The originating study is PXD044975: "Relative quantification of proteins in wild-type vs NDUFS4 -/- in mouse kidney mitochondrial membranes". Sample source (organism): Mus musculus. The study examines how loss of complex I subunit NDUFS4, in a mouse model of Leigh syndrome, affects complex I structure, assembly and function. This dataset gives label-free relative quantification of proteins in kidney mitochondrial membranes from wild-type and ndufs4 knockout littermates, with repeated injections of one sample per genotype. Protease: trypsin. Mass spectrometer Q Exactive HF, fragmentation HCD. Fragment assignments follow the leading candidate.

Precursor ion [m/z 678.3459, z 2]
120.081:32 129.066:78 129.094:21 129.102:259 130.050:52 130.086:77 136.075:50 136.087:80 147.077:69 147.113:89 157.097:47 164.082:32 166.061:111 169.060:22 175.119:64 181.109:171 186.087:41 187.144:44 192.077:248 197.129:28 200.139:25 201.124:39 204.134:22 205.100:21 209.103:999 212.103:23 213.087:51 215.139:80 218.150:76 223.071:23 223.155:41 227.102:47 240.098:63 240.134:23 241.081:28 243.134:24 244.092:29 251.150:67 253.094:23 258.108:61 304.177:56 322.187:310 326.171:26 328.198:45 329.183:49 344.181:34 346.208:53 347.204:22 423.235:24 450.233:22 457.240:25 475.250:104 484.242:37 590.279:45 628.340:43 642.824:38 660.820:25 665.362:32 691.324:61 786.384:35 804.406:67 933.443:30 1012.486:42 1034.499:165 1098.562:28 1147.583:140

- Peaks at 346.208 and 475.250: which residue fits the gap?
  The residue mass of glutamate (E) is 129.043, which matches the gap of 129.042.

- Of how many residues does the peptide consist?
  12 residues long.

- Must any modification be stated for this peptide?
  No modifications to list.

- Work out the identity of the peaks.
  - y1 +K, 147.113
- y2 +A, 218.150
- y3 +Q, 346.208
- y4 +E, 475.250
- y5 +D, 590.279
- y6 +T, 691.324
- y7 +L, 804.406
- y8 +E, 933.443
- y9 +T, 1034.499
- y10 +L, 1147.583
- y11^2+ +H, 642.824
- b2 +AH, 209.103
- b3 +L, 322.187
- b4 +T, 423.235
- b6 +EL, 665.362
- y1-H2O, 129.102
- y1-NH3, 130.086
- y2-H2O, 200.139
- y2-NH3, 201.124
- y3-H2O, 328.198
- y3-NH3, 329.183
- y4-H2O, 457.240
- b3-H2O, 304.177
- a2, 181.109
- LT-CO internal, 187.144
- LT-H2O internal, 197.129
- LT internal, 215.139
- HL-CO internal, 223.155
- EQ-H2O internal, 240.098
- EL internal, 243.134
- HL internal, 251.150
- EQ internal, 258.108
- LTE-H2O internal, 326.171
- LTE internal, 344.181

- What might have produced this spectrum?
  AHLTELTDEQAK
Confidence: very strong
Competing matches: -